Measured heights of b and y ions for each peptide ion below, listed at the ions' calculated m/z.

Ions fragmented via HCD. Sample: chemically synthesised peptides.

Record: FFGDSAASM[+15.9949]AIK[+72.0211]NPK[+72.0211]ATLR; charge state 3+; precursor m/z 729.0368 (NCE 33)
175.119 -> I=33 y1
288.203 -> I=6 y2
295.144 -> I=28 b2
379.232 -> I=20 y6++
389.251 -> I=7 y3
460.288 -> I=18 y4
625.262 -> I=6 b6
757.457 -> I=58 y6
816.443 -> I=7 y14++
871.500 -> I=49 y7
917.472 -> I=20 y16++
1071.616 -> I=100 y8
1184.700 -> I=5 y9
1255.737 -> I=18 y10

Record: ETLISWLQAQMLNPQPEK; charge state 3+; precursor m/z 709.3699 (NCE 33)
147.113 -> I=48 y1
373.208 -> I=100 y3
598.320 -> I=91 y5
712.362 -> I=77 y6
825.446 -> I=36 y7
956.487 -> I=45 y8
1084.546 -> I=24 y9
1155.583 -> I=46 y10

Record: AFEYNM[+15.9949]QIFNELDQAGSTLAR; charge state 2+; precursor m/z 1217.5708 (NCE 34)
175.119 -> I=39 y1
219.113 -> I=38 b2
246.156 -> I=16 y2
348.155 -> I=22 b3
359.240 -> I=10 y3
460.288 -> I=14 y4
604.341 -> I=43 y6
675.378 -> I=30 y7
803.437 -> I=66 y8
918.464 -> I=38 y9
1031.548 -> I=39 y10
1160.591 -> I=33 y11
1274.634 -> I=70 y12
1421.702 -> I=100 y13
1534.786 -> I=44 y14
1662.845 -> I=15 y15